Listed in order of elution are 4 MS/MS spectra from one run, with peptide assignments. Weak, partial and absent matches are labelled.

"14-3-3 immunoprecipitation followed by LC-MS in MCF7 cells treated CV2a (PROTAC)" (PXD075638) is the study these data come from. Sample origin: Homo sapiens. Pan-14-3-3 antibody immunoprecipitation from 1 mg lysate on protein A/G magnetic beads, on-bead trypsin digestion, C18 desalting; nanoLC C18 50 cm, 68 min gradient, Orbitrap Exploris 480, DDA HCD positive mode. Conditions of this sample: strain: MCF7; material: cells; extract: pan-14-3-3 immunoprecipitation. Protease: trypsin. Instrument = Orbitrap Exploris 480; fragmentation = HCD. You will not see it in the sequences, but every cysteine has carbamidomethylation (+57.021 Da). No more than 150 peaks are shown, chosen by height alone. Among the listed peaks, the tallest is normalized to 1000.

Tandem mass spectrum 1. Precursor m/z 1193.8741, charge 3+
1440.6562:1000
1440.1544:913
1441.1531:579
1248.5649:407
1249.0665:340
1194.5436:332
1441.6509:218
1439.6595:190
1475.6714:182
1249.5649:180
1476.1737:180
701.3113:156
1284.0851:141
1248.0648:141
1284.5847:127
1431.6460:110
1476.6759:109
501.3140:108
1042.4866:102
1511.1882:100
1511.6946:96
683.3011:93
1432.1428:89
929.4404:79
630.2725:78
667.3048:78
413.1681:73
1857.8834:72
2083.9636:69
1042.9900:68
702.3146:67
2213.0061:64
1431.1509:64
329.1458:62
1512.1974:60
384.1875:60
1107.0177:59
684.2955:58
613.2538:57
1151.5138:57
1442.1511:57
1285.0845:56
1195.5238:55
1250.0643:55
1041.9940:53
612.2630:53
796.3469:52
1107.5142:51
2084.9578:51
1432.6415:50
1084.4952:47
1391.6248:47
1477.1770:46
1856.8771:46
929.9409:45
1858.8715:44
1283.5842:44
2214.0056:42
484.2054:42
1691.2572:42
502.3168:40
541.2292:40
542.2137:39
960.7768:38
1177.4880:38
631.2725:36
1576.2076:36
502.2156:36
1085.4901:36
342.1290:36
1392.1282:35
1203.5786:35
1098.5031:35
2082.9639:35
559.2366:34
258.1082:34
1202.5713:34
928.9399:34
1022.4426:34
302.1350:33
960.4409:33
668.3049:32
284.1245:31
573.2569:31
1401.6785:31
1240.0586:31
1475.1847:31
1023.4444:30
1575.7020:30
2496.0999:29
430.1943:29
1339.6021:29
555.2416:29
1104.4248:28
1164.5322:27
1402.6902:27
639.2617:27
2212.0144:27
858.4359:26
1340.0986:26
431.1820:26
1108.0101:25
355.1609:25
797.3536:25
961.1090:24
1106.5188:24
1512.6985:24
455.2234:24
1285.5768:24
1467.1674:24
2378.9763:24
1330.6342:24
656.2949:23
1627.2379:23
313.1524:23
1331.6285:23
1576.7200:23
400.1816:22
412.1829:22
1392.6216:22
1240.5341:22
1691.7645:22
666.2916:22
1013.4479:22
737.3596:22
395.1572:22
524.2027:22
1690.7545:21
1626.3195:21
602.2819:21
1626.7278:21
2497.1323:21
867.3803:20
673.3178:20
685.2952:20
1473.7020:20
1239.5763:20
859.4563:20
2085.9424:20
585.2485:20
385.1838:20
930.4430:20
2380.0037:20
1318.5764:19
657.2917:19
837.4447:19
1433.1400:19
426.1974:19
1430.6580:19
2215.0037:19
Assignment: AQETEAAPSQAPADEPEPESAAAQSQ(deam)ENQDTRPK
How sure: 25%
Close rivals: AQETEAAPSQAPADEPEPESAAAQ(deam)SQENQDTRPK, 15%; AQETEAAPSQAPADEPEPESAAAQSQEN(deam)QDTRPK, 10%
Peak labels (first sequence): int(QE) at 258.1082, int(PAD) at 284.1245, int(TEA) at 302.1350, int(PSQ) at 313.1524, b3 at 329.1458, int(DEP) at 342.1290, int(APAD) at 355.1609, int(APSQ) at 384.1875, b4-H2O at 412.1829, b4-NH3 at 413.1681, b4 at 430.1943, int(ETEA) at 431.1820, y4 at 501.3140, y4 iso1 at 502.3168, b5-H2O at 541.2292, b5-NH3 at 542.2137, b5 at 559.2366, y10 2+ at 602.2819, b6-H2O at 612.2630, b6-NH3 at 613.2538, b6 at 630.2725, b6 iso1 at 631.2725, int(PADEPE) at 639.2617, a7 at 673.3178, b7-H2O at 683.3011, b7-NH3 at 684.2955, b7-NH3 iso1 at 685.2952, b7 at 701.3113, b7 iso1 at 702.3146, y13 2+ at 737.3596, y7 at 858.4359, b9-H2O at 867.3803, y17 2+ at 929.4404, y17 2+ iso1 at 929.9409, y17 2+ iso2 at 930.4430, b10 at 1013.4479, y19 2+ at 1042.4866, y19 2+ iso1 at 1042.9900, b11 at 1084.4952, b11 iso1 at 1085.4901, y9-H2O at 1098.5031, y20 2+ at 1107.0177, y20 2+ iso1 at 1107.5142, y20 2+ iso2 at 1108.0101, y21 2+ at 1164.5322, y10 at 1203.5786, y23-H2O 2+ at 1239.5763, y23-NH3 2+ at 1240.0586, y23 2+ at 1248.5649, y23 2+ iso1 at 1249.0665, y23 2+ iso2 at 1249.5649, y23 2+ iso3 at 1250.0643, y24 2+ at 1284.0851, y24 2+ iso1 at 1284.5847, y24 2+ iso2 at 1285.0845, y24 2+ iso3 at 1285.5768, y25-NH3 2+ at 1339.6021, y25-NH3 2+ iso1 at 1340.0986, y26 2+ at 1391.6248, y26 2+ iso1 at 1392.1282, y26 2+ iso2 at 1392.6216, y27-H2O 2+ at 1431.1509, y27-H2O 2+ iso1 at 1431.6460, y27-H2O 2+ iso2 at 1432.1428, y27-H2O 2+ iso3 at 1432.6415, y27 2+ at 1440.1544, y27 2+ iso1 at 1440.6562, y27 2+ iso2 at 1441.1531, y27 2+ iso3 at 1441.6509, y28-NH3 2+ at 1467.1674, y13 at 1473.7020, y28 2+ at 1475.6714, y28 2+ iso1 at 1476.1737, y28 2+ iso2 at 1476.6759, y28 2+ iso3 at 1477.1770, y29 2+ at 1511.1882, y29 2+ iso1 at 1511.6946, y29 2+ iso2 at 1512.1974, y29 2+ iso3 at 1512.6985, y30 2+ at 1575.7020, y30 2+ iso1 at 1576.2076, y30 2+ iso2 at 1576.7200, y32 2+ at 1690.7545, y32 2+ iso1 at 1691.2572, y32 2+ iso2 at 1691.7645, y17 at 1857.8834, y17 iso1 at 1858.8715, y19 at 2083.9636, y19 iso1 at 2084.9578, y20 at 2213.0061, y20 iso1 at 2214.0056, y20 iso2 at 2215.0037, y23 at 2496.0999

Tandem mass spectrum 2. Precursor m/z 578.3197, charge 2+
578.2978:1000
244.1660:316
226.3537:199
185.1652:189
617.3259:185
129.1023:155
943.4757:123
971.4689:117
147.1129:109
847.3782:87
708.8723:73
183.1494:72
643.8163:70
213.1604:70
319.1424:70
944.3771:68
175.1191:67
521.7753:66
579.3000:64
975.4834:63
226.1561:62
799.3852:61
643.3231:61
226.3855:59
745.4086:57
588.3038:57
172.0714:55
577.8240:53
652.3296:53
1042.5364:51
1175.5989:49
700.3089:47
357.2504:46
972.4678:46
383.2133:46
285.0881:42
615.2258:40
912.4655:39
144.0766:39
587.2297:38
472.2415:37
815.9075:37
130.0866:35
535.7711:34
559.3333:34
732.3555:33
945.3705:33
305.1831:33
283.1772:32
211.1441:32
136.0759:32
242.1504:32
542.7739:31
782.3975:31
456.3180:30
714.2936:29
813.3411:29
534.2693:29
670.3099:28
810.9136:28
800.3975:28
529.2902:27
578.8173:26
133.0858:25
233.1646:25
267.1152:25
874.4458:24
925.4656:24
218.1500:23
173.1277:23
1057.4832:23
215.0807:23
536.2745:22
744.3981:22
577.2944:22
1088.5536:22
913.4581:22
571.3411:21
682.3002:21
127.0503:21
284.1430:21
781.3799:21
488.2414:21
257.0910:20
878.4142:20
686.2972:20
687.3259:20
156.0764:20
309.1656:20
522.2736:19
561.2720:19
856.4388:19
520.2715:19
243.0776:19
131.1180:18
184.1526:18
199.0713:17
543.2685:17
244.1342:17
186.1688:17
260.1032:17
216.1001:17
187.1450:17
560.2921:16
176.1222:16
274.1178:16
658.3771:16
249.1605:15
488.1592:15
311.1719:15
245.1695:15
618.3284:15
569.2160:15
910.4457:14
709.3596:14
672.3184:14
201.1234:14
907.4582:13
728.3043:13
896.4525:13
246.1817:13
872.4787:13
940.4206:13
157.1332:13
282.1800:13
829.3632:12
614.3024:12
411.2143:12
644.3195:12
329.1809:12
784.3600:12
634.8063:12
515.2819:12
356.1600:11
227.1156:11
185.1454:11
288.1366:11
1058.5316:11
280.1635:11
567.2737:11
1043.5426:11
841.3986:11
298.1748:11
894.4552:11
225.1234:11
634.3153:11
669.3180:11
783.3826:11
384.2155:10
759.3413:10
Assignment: LVS(-h2o)ESSDVLPK
How sure: 85%
Close rivals: LVSE(-h2o)SSDVLPK, 5%
From protein: Keratin, type II cytoskeletal 8 (KRT8, P05787)
Peak labels (first sequence): y1-H2O at 129.1023, y1-NH3 at 130.0866, y1 at 147.1129, a2 at 185.1652, a2 iso1 at 186.1688, b2 at 213.1604, y2-H2O at 226.1561, y2 at 244.1660, y2 iso1 at 245.1695, b3 at 282.1800, y3 at 357.2504, y4 at 456.3180, y9 2+ at 472.2415, y10 2+ at 521.7753, y10 2+ iso1 at 522.2736, b6-H2O at 567.2737, y5 at 571.3411, y6 at 658.3771, a7 at 672.3184, b7-H2O at 682.3002, b7 at 700.3089, y7 at 745.4086, b8-H2O at 781.3799, b8 at 799.3852, y8-H2O at 856.4388, y8 at 874.4458, b9-H2O at 894.4552, b9 at 912.4655, y9-H2O at 925.4656, y9 at 943.4757, y10 at 1042.5364, y10 iso1 at 1043.5426

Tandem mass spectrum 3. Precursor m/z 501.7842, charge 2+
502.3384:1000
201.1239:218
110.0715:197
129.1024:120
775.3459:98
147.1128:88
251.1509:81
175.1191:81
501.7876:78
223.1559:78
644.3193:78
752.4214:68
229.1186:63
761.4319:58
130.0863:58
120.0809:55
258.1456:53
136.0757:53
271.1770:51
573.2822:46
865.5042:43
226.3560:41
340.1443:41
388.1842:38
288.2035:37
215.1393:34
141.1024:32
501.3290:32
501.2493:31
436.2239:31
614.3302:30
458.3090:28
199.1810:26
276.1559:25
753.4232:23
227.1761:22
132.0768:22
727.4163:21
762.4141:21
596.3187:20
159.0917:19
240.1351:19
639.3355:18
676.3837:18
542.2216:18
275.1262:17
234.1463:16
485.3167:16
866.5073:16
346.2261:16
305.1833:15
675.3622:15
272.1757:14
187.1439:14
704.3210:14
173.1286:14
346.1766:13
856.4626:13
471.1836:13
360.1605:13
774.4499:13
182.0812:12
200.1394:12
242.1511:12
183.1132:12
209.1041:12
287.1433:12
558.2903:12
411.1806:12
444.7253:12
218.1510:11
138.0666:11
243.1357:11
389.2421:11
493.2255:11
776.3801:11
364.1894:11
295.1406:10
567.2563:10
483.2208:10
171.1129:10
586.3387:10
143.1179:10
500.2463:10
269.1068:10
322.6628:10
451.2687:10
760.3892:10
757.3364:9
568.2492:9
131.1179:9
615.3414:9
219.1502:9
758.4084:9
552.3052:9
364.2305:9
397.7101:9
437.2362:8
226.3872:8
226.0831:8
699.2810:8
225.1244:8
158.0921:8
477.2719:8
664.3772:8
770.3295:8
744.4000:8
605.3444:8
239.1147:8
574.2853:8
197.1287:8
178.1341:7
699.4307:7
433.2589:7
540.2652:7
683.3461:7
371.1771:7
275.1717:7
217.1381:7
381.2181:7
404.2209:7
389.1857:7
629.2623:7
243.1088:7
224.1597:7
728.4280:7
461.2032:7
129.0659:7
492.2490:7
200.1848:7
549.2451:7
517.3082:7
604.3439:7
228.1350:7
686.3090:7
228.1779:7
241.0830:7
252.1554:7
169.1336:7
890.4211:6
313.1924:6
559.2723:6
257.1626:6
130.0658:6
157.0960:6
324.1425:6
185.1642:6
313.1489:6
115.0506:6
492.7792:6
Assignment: HLLSYLEK
How sure: 99%
From protein: Tropomodulin-3 (TMOD3, Q9NYL9)
Peak labels: Imm-H at 110.0715, y1-H2O at 129.1024, y1-NH3 at 130.0863, Imm-Y at 136.0757, y1 at 147.1128, a2 at 223.1559, a2 iso1 at 224.1597, b2 at 251.1509, b2 iso1 at 252.1554, y2-H2O at 258.1456, y2 at 276.1559, int(LSY-H2O) at 346.1766, b3-H2O at 346.2261, int(LSY) at 364.1894, b3 at 364.2305, y3 at 389.2421, y7 2+ at 433.2589, b4 at 451.2687, int(LLSY) at 477.2719, precursor-H2O 2+ at 492.7792, precursor 2+ at 501.7876, y4 at 552.3052, a5 at 586.3387, b5-H2O at 596.3187, b5 at 614.3302, y5 at 639.3355, b6 at 727.4163, y6 at 752.4214, y6 iso1 at 753.4232, b7 at 856.4626, y7 at 865.5042, y7 iso1 at 866.5073

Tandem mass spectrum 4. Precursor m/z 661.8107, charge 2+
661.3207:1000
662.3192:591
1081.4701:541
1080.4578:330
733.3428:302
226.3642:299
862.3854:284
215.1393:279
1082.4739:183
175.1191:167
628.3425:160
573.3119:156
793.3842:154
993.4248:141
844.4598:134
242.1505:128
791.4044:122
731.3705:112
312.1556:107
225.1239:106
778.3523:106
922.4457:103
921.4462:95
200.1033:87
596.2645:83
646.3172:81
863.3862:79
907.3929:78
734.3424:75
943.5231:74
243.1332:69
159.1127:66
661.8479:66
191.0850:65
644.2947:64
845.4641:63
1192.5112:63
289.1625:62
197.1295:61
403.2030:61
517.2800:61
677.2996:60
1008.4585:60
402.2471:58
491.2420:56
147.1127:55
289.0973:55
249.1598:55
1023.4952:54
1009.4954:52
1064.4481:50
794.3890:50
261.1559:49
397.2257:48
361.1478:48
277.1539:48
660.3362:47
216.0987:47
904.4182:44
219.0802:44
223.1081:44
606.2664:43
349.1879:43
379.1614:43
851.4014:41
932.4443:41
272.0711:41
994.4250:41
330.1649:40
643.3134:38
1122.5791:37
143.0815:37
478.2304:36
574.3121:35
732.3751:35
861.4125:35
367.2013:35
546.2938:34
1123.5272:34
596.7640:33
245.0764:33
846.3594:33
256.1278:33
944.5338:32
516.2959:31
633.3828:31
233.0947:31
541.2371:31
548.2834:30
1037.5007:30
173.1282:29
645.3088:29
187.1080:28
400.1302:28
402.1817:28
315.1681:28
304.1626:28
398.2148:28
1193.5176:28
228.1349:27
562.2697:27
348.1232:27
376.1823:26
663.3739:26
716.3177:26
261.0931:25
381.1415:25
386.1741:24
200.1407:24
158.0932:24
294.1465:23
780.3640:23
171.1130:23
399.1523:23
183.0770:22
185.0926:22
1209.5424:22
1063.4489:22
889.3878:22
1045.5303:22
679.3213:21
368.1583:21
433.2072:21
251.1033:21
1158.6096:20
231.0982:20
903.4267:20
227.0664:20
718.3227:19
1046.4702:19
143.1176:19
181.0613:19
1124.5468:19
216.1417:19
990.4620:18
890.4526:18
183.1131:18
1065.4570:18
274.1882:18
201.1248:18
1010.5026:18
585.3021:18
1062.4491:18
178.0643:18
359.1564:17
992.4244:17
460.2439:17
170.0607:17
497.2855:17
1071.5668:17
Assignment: IQCQFEDLNR
How sure: 99%
From protein: Guanine nucleotide-binding protein G(i) subunit alpha-3 (GNAI3, P08754)
Peak labels: y1-NH3 at 158.0932, y1 at 175.1191, b2-NH3 at 225.1239, b2 at 242.1505, y2 at 289.1625, b3 at 402.1817, y3 at 402.2471, y4 at 517.2800, y8 2+ at 541.2371, y9-H2O 2+ at 596.2645, y9-H2O 2+ iso1 at 596.7640, y5 at 646.3172, y6 at 793.3842, y6 iso1 at 794.3890, y7-H2O at 903.4267, y7-NH3 at 904.4182, y7 at 921.4462, y7 iso1 at 922.4457, y8-NH3 at 1064.4481, y8-NH3 iso1 at 1065.4570, y8 at 1081.4701, y8 iso1 at 1082.4739, y9-NH3 at 1192.5112, y9-NH3 iso1 at 1193.5176, y9 at 1209.5424